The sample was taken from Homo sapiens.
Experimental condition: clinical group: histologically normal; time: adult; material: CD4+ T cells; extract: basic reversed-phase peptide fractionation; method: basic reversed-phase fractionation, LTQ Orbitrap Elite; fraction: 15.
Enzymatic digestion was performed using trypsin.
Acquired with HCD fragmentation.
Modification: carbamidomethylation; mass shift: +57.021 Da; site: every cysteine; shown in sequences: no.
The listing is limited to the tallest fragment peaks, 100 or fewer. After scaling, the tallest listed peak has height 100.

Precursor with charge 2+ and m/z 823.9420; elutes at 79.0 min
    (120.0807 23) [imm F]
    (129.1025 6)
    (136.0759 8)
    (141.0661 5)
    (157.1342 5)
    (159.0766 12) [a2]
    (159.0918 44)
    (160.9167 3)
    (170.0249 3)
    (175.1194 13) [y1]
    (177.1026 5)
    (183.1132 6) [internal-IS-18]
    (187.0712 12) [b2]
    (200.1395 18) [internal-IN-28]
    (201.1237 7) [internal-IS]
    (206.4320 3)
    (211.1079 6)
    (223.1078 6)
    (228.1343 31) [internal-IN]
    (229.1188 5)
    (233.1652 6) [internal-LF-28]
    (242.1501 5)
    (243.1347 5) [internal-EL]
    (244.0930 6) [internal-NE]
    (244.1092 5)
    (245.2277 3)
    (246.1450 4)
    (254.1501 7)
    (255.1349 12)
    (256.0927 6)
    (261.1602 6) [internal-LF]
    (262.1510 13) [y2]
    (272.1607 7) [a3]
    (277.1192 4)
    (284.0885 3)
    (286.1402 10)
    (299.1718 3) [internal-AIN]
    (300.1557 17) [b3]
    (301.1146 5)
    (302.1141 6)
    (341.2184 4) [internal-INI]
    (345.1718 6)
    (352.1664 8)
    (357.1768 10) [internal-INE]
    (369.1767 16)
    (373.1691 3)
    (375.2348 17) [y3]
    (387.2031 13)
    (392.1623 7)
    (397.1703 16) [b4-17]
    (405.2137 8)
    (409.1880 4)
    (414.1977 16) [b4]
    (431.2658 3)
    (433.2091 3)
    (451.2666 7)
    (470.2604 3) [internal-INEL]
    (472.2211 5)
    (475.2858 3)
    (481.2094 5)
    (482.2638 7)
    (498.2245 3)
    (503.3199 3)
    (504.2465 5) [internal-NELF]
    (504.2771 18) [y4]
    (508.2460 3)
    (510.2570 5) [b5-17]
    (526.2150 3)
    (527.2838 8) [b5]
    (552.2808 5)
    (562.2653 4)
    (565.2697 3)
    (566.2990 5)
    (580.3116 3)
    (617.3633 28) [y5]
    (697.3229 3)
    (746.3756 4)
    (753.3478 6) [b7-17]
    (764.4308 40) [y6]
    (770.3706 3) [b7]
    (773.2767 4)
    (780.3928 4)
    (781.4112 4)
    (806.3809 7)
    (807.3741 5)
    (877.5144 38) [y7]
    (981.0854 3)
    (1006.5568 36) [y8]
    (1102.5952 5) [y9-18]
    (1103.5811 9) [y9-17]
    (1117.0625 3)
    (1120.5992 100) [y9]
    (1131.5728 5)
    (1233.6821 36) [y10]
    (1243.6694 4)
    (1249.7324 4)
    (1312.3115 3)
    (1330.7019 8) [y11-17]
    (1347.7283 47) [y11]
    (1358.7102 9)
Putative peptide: N[+0.9840]AININELFIEISR (very high, 99%)
Mods: deamidation on N1 | Matched intensity: 64% | Bonds covered: 12 of 13 | Observed mass: 1645.869 Da